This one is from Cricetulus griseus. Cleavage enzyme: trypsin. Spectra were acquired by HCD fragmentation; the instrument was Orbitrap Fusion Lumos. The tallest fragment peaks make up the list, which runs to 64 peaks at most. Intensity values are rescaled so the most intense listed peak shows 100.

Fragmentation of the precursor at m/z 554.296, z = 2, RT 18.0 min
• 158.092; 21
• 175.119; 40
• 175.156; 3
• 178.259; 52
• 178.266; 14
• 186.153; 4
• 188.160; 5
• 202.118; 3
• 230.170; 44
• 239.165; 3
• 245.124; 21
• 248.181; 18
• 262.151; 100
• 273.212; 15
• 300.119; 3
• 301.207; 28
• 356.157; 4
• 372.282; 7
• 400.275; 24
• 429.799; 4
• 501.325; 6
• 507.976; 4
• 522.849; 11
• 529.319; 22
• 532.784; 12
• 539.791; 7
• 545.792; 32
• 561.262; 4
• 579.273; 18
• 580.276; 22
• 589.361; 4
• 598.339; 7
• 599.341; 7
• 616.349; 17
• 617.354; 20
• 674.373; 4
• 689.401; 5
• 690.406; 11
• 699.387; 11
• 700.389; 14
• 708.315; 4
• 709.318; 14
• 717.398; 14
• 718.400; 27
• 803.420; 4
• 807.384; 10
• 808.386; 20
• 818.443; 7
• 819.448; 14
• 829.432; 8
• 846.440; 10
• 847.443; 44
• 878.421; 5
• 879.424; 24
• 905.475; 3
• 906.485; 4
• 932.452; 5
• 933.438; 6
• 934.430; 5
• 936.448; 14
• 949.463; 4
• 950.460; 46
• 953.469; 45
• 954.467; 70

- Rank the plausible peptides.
  [+229.1629]-AVESTESR
Confidence: secure

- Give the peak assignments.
  m/z 158.092: y1-NH3
m/z 175.119: y1
m/z 230.170: intact tag
m/z 245.124: y2-NH3
m/z 262.151: y2
m/z 273.212: a1
m/z 301.207: b1
m/z 372.282: a2
m/z 400.275: b2
m/z 501.325: a3
m/z 529.319: b3
m/z 561.262: y5-H2O
m/z 579.273: y5
m/z 598.339: b4-H2O
m/z 616.349: b4
m/z 689.401: a5
m/z 699.387: b5-H2O
m/z 708.315: y6
m/z 717.398: b5
m/z 807.384: y7
m/z 818.443: a6
m/z 846.440: b6

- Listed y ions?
  y1, y2, y5, y6 and y7.

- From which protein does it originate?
  Double-stranded RNA-specific adenosine deaminase (Adar, G3HBY8), residues 925 to 932.